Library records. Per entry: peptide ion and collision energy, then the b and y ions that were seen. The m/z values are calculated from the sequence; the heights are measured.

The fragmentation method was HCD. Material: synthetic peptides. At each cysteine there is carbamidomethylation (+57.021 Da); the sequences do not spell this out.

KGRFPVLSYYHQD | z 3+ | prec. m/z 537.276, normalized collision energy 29
[134.045,125] <y1>
[186.124,15] <b2>
[245.150,20] <b4++>
[262.103,380] <y2>
[293.677,163] <b5++>
[342.225,25] <b3>
[343.211,926] <b6++>
[363.148,80] <y5++>
[399.162,482] <y3>
[399.753,911] <b7++>
[406.664,100] <y6++>
[443.269,225] <b8++>
[463.206,77] <y7++>
[489.293,59] <b4>
[524.801,164] <b9++>
[562.226,404] <y4>
[606.332,182] <b10++>
[674.862,445] <b11++>
[685.414,368] <b6>
[725.289,307] <y5>
[741.362,320] <y12++>
[798.498,110] <b7>
[812.321,999] <y6>
[885.531,22] <b8>
[925.405,412] <y7>
[1024.473,20] <y8>
[1211.657,62] <b10>

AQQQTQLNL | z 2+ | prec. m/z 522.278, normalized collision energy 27
[132.102,755] <y1>
[200.103,381] <b2>
[246.145,999] <y2>
[328.162,310] <b3>
[359.229,226] <y3>
[456.220,487] <b4>
[487.287,104] <y4>
[557.268,376] <b5>
[588.335,87] <y5>
[685.326,865] <b6>
[798.410,594] <b7>
[912.453,187] <b8>

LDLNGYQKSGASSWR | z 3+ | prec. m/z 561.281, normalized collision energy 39
[175.119,430] <y1>
[229.118,319] <b2>
[268.135,33] <y4++>
[361.198,54] <y2>
[439.728,61] <y8++>
[448.230,64] <y3>
[535.262,258] <y4>
[585.289,27] <y10++>
[606.299,77] <y5>
[613.799,53] <y11++>
[663.321,481] <y6>
[670.821,103] <y12++>
[750.353,999] <y7>
[784.876,40] <y14++>
[878.448,509] <y8>
[1006.506,237] <y9>
[1169.570,53] <y10>
[1226.591,82] <y11>

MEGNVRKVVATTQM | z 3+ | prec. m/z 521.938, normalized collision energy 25
[150.058,999] <y1>
[261.090,676] <b2>
[278.117,97] <y2>
[318.112,81] <b3>
[507.282,69] <b9++>
[542.800,73] <b10++>
[593.324,290] <b11++>
[643.848,743] <b12++>
[652.361,619] <y12++>
[687.324,62] <b6>
[707.877,821] <b13++>
[716.882,271] <y13++>

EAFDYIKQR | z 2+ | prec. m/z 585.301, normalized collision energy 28
[175.119,168] <y1>
[201.087,335] <b2>
[272.682,9] <y4++>
[303.178,262] <y2>
[348.155,48] <b3>
[354.214,244] <y5++>
[411.727,202] <y6++>
[431.272,603] <y3>
[463.182,101] <b4>
[485.261,999] <y7++>
[520.780,413] <y8++>
[544.357,519] <y4>
[626.246,79] <b5>
[707.420,576] <y5>
[739.330,25] <b6>
[822.447,648] <y6>
[867.425,6] <b7>
[969.515,402] <y7>
[995.483,27] <b8>
[1040.552,35] <y8>

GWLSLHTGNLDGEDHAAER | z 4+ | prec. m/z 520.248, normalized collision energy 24
[175.119,9] <y1>
[244.108,325] <b2>
[292.151,17] <y5++>
[349.664,11] <y6++>
[357.192,21] <b3>
[375.199,8] <y3>
[442.696,53] <y8++>
[444.224,4] <b4>
[446.236,23] <y4>
[500.210,28] <y9++>
[507.894,101] <y14+++>
[545.589,47] <y15+++>
[556.752,11] <y10++>
[568.597,40] <b16+++>
[574.599,347] <y16+++>
[583.295,9] <y5>
[612.294,999] <y17+++>
[613.773,8] <y11++>
[642.284,35] <y12++>
[692.808,62] <y13++>
[698.322,7] <y6>
[761.337,27] <y14++>
[817.880,5] <y15++>
[827.364,2] <y7>
[884.386,5] <y8>
[966.479,3] <b9>
[999.413,3] <y9>

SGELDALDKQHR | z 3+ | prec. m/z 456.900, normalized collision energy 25
[145.061,315] <b2>
[175.119,50] <y1>
[220.622,2] <y3++>
[274.103,206] <b3>
[284.669,34] <y4++>
[312.178,33] <y2>
[342.183,27] <y5++>
[387.187,26] <b4>
[398.725,53] <y6++>
[434.243,228] <y7++>
[440.236,40] <y3>
[491.757,506] <y8++>
[502.214,10] <b5>
[529.262,2] <b10++>
[548.299,999] <y9++>
[568.331,56] <y4>
[573.251,7] <b6>
[597.791,2] <b11++>
[612.820,701] <y10++>
[641.331,685] <y11++>
[683.358,55] <y5>
[686.336,2] <b7>
[796.442,20] <y6>
[801.362,1] <b8>
[867.480,13] <y7>
[982.506,12] <y8>
[1095.591,2] <y9>